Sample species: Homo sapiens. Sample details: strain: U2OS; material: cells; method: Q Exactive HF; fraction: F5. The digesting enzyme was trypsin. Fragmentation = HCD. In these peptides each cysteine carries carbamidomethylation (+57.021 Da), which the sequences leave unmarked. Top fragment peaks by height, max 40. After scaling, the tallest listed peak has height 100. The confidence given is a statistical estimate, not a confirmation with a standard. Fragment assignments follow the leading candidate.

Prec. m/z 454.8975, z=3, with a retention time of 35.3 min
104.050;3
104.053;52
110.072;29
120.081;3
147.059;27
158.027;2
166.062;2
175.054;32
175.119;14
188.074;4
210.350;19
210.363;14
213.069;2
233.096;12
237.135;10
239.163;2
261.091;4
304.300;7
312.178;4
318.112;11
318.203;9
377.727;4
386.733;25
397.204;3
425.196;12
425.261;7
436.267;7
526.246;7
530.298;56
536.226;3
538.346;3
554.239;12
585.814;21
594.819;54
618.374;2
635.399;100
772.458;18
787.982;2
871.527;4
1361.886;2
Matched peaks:
ion	m/z
y1 +R	175.119
y2 +H	312.178
y3 +L	425.261
y4 +I	538.346
y5 +P	635.399
y5++	318.203
y6 +H	772.458
y6++	386.733
y7 +V	871.527
y7++	436.267
y9++ +GM	530.298
y10++ +E	594.819
b1 +[Carbamyl]-M	175.054
y5-NH3	618.374
y10-H2O++	585.814
a1	147.059
internal-VH	237.135
internal-EGM	318.112
internal-GMVH	425.196
immonium M	104.053
immonium H	110.072
Top hit: [Carbamyl]-MEGMVHPILHR (prob. 0.99)
PTMs: carbamylation on the N-terminus
Monoisotopic mass: 1361.6696 Da
Precursor mass error: +0.8 ppm
Share of listed intensity explained: 82%
Backbone bonds with an ion: 9 of 10
Protein's organism: Homo sapiens
Order taken from the database: G3-M4